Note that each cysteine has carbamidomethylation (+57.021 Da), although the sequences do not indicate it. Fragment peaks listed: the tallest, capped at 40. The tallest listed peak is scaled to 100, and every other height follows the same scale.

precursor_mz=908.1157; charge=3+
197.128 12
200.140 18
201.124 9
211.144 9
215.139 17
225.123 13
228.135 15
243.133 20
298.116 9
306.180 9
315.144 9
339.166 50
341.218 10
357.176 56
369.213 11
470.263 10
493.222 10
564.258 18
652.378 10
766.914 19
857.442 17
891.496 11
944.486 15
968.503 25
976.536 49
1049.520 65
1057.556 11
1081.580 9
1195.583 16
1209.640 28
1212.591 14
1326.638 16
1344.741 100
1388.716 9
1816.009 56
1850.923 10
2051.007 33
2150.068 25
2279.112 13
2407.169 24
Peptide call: REPLGVCVGIGAWNYPFQIACWK selected as M+1 - favoured, 75%; or REPLGVCVGIGAWN(deam)YPFQIACWK - outside chance, 10%
A deamidated peptide is hard to tell from a heavier isotope of the unmodified one.
Protein's organism: Mus musculus
Marked peaks (first sequence):
m/z 228.135: int(GIG)
m/z 315.144: int(GAW)
m/z 493.222: y3
m/z 564.258: y4
m/z 652.378: b6
m/z 968.503: b9
m/z 1049.520: y8
m/z 1081.580: b10
m/z 1209.640: b12
m/z 1212.591: y9
m/z 1326.638: y10

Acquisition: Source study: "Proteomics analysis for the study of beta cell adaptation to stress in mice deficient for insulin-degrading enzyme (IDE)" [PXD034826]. Species: Mus musculus. The sample: strain: NOD; material: pancreatic islets. Digested with trypsin. Instrument of acquisition: timsTOF. The software merged each recognised isotope cluster into one peak at charge 1.